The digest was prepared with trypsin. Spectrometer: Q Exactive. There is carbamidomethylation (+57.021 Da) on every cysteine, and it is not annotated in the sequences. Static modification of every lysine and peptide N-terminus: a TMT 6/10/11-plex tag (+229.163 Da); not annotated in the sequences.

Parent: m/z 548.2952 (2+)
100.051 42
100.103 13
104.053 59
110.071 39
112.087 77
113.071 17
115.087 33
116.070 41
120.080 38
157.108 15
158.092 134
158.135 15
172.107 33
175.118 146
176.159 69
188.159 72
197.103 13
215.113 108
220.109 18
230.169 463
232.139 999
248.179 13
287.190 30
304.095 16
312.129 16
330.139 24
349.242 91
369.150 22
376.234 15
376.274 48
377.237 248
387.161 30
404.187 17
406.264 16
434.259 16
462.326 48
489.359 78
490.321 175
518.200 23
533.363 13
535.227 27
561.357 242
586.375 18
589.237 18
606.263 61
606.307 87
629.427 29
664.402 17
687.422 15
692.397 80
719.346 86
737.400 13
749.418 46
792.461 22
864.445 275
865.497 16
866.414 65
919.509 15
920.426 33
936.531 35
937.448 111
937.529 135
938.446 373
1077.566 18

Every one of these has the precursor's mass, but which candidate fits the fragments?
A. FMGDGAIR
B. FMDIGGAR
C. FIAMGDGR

C, i.e. FIAMGDGR.

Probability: 99%
Explained peaks:
- 104.05: imm. M
- 112.09: imm. R-NH3
- 120.08: imm. F
- 157.11: y1-H2O
- 158.09: y1-NH3
- 175.12: y1
- 215.11: y2-NH3
- 230.17: intact tag
- 232.14: y2
- 304.10: internal MGD
- 330.14: y3-NH3
- 349.24: a1
- 377.24: b1
- 387.16: y4-NH3
- 404.19: y4
- 462.33: a2
- 490.32: b2
- 518.20: y5-NH3
- 533.36: a3
- 535.23: y5
- 561.36: b3
- 589.24: y6-NH3
- 606.26: y6
- 664.40: a4
- 692.40: b4
- 719.35: y7
- 749.42: b5
- 864.45: b6